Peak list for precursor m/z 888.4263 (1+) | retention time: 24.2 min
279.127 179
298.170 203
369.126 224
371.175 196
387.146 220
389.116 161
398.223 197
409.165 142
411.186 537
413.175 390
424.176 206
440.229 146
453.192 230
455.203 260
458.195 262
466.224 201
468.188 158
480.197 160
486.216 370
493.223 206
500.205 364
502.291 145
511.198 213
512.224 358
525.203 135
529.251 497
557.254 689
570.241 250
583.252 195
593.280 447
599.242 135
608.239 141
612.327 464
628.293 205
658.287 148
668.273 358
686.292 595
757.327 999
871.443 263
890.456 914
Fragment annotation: y5 = 502.291 | b4 = 387.146 | b5 = 486.216 | b6 = 557.254 | b7 = 686.292 | b8 = 757.327 | b7-H2O = 668.273 | a6 = 529.251
Peptide call: EDAAVAEAL, 50%; GEAEVAAEL, 40%
More than one peptide fits the precursor and some of the fragments.
Precursor neutral mass: 887.419 Da

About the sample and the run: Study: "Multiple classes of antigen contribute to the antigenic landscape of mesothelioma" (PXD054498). The sample under study is from Homo sapiens. Recorded for this sample: material: pleural effusion cells; clinical group: epithelioid malignant pleural mesothelioma; extract: HLA class I peptides (W6/32 immunoprecipitation). The experiment did not involve protease digestion of the sample. Acquisition was done on Bruker Daltonics timsTOF series.